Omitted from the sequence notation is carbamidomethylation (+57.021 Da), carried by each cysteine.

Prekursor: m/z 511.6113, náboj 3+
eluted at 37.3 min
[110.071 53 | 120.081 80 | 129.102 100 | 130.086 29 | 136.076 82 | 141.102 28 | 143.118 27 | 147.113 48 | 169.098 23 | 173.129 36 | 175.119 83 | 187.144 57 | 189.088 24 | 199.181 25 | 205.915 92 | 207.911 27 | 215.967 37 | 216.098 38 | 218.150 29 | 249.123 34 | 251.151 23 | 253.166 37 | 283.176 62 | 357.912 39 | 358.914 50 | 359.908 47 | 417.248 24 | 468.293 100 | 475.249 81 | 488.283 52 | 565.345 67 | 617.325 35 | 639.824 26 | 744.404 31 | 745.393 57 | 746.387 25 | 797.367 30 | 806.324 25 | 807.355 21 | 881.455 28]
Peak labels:
175.119  y1 +R
468.293  y4 +PVP
565.345  y5 +P
283.176  y5++
881.455  b9
253.166  b2-NH3
Interpretation: LRPPGSTGDSPPVPR, probable
Calculated mass: 1531.8107 Da | Share of listed intensity explained: 21% | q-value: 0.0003 | Taxon: Mus musculus

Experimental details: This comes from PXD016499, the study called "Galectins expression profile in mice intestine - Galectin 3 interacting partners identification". Sample source (organism): Mus musculus. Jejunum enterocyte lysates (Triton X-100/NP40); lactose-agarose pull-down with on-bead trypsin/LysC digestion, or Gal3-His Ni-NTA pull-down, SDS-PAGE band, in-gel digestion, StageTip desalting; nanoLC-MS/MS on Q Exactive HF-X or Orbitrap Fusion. The sample: strain: C57BL/6; material: jejunum enterocytes. The protease here was trypsin. Fragmentation technique: HCD.